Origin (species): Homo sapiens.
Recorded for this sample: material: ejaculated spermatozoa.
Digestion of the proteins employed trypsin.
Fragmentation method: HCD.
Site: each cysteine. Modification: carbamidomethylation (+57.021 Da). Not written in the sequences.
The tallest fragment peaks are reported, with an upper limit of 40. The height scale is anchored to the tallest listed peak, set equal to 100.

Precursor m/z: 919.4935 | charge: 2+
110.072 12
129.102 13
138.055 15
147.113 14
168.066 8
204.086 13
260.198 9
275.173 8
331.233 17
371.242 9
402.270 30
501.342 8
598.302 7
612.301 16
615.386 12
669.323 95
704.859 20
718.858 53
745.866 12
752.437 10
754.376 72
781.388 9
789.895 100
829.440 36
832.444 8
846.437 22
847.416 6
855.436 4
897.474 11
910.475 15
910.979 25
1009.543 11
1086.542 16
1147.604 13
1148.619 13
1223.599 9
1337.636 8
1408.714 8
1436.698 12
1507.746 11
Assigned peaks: Imm-H 110.072, y1-H2O 129.102, y1 147.113, y2 260.198, y3 331.233, b3 371.242, y4 402.270, y5 501.342, b10^2 612.301, y6 615.386, b11^2 669.323, b12^2 718.858, b13-NH3^2 745.866, y7 752.437, b13^2 754.376, b14-NH3^2 781.388, b14^2 789.895, b7 829.440, b15^2 846.437, precursor-NH3^2 910.979, y9 1009.543, b9 1086.542, b10 1223.599, b11 1337.636, a12 1408.714, b12 1436.698, b13 1507.746
Hits: {"TLREITDQEHNVAALK": "near certain"}
Mods: none | Mass error: +1.7 ppm | Intensity explained: 82% | Protein match: Tektin-4 (TEKT4, Q8WW24) | Observed mass: 1836.972 Da | Order taken from the database: T1-R3, E4-D7, Q8-E9